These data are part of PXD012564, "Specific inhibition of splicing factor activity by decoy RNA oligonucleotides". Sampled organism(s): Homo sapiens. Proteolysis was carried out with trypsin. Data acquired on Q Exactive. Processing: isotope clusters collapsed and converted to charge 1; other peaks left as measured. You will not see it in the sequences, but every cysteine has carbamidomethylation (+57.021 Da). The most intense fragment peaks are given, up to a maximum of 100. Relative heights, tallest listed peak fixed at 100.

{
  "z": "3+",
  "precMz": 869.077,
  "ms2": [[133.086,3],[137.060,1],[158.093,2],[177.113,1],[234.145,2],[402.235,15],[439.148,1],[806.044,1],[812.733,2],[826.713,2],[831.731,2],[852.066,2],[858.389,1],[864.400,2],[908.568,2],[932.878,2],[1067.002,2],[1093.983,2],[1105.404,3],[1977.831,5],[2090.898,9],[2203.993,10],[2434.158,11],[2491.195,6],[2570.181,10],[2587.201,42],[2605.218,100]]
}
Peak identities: 234.145: y_2 +SK, 402.235: y_4 +PA, 1067.002: y_19++, 2434.158: y_22 +PGF, 2491.195: y_23 +G, 439.148: b_8++, 1105.404: b_10 +ID, 932.878: b_17++, 1977.831: b_18 +I, 2090.898: b_19 +L, 2203.993: b_20 +I, 1093.983: b_20-NH3++, 2605.218: p
Putative IDs:
- NGPGFHNDIDSNSTIQEILIPASK with a calcium ion in place of two protons (+37.947 Da); the site is not settled: about even